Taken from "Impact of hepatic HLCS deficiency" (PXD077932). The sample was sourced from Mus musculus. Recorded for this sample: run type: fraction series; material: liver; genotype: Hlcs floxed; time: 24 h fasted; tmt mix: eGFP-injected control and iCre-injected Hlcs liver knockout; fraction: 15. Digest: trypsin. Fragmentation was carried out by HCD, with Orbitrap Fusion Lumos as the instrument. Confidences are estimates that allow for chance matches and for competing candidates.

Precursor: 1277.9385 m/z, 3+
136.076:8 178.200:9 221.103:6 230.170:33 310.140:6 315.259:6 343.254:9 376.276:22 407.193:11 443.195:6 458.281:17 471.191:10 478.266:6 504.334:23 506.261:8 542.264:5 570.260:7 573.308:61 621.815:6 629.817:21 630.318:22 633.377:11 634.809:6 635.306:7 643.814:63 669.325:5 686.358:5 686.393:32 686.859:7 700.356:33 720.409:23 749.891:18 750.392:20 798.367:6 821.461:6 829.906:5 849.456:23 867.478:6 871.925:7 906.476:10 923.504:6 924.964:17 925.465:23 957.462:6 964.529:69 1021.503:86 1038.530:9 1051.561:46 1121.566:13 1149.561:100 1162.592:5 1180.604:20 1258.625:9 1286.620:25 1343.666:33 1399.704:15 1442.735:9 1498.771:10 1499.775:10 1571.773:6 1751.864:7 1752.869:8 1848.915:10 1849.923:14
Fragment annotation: 136.08 (imm Y), 230.17 (tag ion), 315.26 (a1), 343.25 (b1), 376.28 (y1), 458.28 (b2), 471.19 (internal-PPM[+15.9949]E), 504.33 (y2), 570.26 (internal-PPM[+15.9949]EV), 573.31 (b3), 633.38 (y3), 634.81 (b9-H2O 2+), 635.31 (b9-NH3 2+), 643.81 (b9 2+), 686.39 (b4), 700.36 (b10 2+), 720.41 (y4), 749.89 (b11 2+), 750.39 (b11 2+ isotope), 821.46 (a5), 829.91 (b12 2+), 849.46 (b5), 867.48 (y5), 906.48 (b6), 964.53 (y6), 1021.50 (b7), 1051.56 (y7), 1121.57 (a8), 1149.56 (b8), 1162.59 (y8-H2O), 1180.60 (y8), 1258.63 (a9), 1286.62 (b9), 1343.67 (y9), 1399.70 (b10), 1442.74 (y10), 1498.77 (b11), 1499.78 (b11 isotope), 1571.77 (y11), 1751.86 (y13-CH4SO), 1752.87 (y13-CH4SO isotope), 1848.92 (y14-CH4SO), 1849.92 (y14-CH4SO isotope)
Peptide: [+229.1629]-IDDIYGDQHLVC[+57.0215]TC[+57.0215]PPM[+15.9949]EVYESPFSEQK[+229.1629] (secure, 99%)
Formula: C162[13C]8H257N37[15N]2O55S3 | Calculated mass: 3830.7883 Da | Precursor mass error: +1.4 ppm | Taxon: Mus musculus | Measured neutral mass: 3830.794 Da | Residues the ladder does not order: T13-M17